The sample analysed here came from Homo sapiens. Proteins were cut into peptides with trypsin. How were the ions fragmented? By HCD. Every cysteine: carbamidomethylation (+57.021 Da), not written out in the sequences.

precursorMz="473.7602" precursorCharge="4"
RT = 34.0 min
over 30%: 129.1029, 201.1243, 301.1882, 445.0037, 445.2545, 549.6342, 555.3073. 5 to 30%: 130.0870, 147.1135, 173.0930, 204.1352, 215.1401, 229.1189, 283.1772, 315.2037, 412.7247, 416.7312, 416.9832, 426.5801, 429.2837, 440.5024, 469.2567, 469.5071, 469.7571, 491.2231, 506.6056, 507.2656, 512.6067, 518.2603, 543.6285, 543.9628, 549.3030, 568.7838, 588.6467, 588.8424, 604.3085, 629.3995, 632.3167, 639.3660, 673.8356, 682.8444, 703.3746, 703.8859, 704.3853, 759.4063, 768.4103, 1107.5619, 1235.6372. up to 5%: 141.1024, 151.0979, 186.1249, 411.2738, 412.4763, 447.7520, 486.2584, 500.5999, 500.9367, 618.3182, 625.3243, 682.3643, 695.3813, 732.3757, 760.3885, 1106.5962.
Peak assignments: 147.1135 -> y1, 204.1352 -> y2, 301.1882 -> y3, 151.0979 -> y3++, 429.2837 -> y4, 629.3995 -> y6, 315.2037 -> y6++, 588.8424 -> y10++, 639.3660 -> y11++, 426.5801 -> y11+++, 703.8859 -> y12++, 768.4103 -> y13++, 512.6067 -> y13+++, 555.3073 -> y14+++, 416.7312 -> y14++++, 445.0037 -> y15++++, 229.1189 -> b2, 486.2584 -> b4, 518.2603 -> b8++, 632.3167 -> b10++, 682.8444 -> b11++, 732.3757 -> b12++, 129.1029 -> y1-H2O, 130.0870 -> y1-NH3, 186.1249 -> y2-H2O, 283.1772 -> y3-H2O, 411.2738 -> y4-H2O, 695.3813 -> y12-NH3++, 759.4063 -> y13-H2O++, 673.8356 -> b11-H2O++, 201.1243 -> a2, 469.2567 -> prec-H2O++++, 469.5071 -> prec-NH3++++, 416.9832 -> y14++++ M+1, 445.2545 -> y15++++ M+1, 469.7571 -> prec-NH3++++ M+1, 704.3853 -> y12++ M+1
What it could be: {"DIKEETYRVETVKPGK": 0.99}
Modified residues: none
Molecular formula: C83H138N22O28
Calculated monoisotopic mass: 1891.0051 Da
Matched intensity: 75%
Bonds covered: 13 of 15
Order not shown by the fragments: Y7-R8, V9-E10